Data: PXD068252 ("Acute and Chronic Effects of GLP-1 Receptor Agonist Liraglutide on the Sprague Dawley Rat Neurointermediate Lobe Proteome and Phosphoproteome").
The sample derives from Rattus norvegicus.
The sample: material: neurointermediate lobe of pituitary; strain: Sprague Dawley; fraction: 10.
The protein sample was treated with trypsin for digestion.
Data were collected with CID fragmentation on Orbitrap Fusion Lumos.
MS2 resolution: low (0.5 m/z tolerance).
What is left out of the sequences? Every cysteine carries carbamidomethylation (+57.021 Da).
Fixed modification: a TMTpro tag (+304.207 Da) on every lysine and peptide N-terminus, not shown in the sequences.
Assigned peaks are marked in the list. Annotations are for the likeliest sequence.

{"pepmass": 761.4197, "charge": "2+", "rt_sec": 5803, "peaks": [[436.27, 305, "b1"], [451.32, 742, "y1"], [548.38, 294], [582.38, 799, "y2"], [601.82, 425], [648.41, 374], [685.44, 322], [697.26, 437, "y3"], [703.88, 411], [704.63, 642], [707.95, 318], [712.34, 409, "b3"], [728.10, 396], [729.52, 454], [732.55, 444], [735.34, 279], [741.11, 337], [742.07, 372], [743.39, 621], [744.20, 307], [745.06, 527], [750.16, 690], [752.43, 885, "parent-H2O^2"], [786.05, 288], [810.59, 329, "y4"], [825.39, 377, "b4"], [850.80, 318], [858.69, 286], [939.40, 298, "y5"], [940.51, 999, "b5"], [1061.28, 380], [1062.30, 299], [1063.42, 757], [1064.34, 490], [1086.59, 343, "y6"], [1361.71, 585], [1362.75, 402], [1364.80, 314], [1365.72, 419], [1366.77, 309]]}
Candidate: MFELDMK
Est. probability: 0.99
Modified residues: only the fixed ones
Molecular formula: C56[13C]14H114N10[15N]4O18S2
Error: +1.3 ppm
Intensity explained: 33%
Bonds covered: 6 of 6
Taxon: Rattus norvegicus
Precursor neutral mass: 1520.825 Da